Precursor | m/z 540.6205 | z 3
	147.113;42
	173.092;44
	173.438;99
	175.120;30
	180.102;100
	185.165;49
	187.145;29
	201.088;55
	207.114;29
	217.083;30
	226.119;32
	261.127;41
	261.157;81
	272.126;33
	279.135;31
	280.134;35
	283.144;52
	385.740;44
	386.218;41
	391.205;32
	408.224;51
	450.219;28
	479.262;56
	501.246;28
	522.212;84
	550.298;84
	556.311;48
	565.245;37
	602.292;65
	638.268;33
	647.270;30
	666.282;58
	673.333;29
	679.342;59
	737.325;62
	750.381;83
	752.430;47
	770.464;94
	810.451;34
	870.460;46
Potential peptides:
* AGKLDAITIATN[Deamidated]M[Oxidation]AGR, 90%
Precursor mass error: +3.0 ppm
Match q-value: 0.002
Source protein: Protein translocase subunit SecA 2 (secA2, Q183M9)
Residues: 473-488
Observed mass: 1618.840 Da
Interpreted peaks:
175.120,y1
386.218,y4-CH4SO
450.219,y4
501.246,y5-CH4SO
556.311,b6
565.245,y5
602.292,y6-CH4SO
666.282,y6
673.333,y13-H2O 2+
737.325,y7
752.430,b8-H2O

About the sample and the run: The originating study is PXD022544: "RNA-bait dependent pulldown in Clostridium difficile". Material from Clostridioides difficile 630 was analysed. Sample conditions: strain: 630; material: cell lysate; extract: RNA-bait pull-down eluate (streptavidin beads). Digestion enzyme: trypsin. The mass spectrometer used was Orbitrap Fusion, with HCD as the fragmentation method.